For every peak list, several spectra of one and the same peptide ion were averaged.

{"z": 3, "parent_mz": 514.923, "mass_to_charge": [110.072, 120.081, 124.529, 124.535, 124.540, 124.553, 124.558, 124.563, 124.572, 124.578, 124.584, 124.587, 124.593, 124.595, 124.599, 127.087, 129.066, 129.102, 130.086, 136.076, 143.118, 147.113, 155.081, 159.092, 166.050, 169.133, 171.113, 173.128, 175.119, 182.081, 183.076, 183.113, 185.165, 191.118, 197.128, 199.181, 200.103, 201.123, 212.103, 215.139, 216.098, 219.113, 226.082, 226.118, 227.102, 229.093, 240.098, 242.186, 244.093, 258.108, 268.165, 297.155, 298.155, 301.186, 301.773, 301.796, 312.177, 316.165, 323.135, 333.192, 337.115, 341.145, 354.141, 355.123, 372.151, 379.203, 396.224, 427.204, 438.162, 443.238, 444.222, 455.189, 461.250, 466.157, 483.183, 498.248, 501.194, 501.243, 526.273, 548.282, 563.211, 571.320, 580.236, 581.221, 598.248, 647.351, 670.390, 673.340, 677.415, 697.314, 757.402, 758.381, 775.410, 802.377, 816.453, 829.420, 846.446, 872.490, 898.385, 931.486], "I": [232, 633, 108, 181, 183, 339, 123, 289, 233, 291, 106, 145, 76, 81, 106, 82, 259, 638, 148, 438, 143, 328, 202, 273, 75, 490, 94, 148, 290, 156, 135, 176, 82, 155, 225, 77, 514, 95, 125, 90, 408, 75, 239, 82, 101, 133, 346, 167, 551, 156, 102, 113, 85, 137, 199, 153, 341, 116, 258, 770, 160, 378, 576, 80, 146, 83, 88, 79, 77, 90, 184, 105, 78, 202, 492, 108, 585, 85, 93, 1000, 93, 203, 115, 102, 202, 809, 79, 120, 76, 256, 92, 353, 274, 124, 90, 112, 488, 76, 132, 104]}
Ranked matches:
1) EQNEPVAQVSQWK (0.99)
Formula: C67H103N19O23
Theoretical neutral mass: 1541.7474 Da
Share of listed intensity explained: 45%
Backbone bonds with an ion: 11 of 12
Protein match: Probable zinc protease PqqL (pqqL, P31828)
Protein positions: 753-765
Protein's organism: Escherichia coli
Residues whose order the peaks leave open: E1-Q2
Matched peaks: y4 (548.282), y5 (647.351), y2 (333.192), y1-H2O (129.102), b4 (501.194), b3-H2O (354.141), b4-H2O (483.183), y7 (846.446), int. NEP (341.145), y6-NH3 (758.381), b2-H2O (240.098), y1 (147.113), y6 (775.410), immonium W (159.092), int. NEP-H2O (323.135), b6 (697.314), b5 (598.248), y3-NH3 (444.222), b2 (258.108), y1-NH3 (130.086), b3 (372.151), y2-NH3 (316.165), b5-H2O (580.236), y7-NH3 (829.420), b5-NH3 (581.221), int. PVA (268.165), y6-H2O (757.402), y3-H2O (443.238), int. PVAQ (396.224), int. VSQW (501.243), y6-H2O++ (379.203), b3-NH3 (355.123), y3 (461.250)

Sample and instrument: Species: Escherichia coli. Ion dissociation was performed by HCD.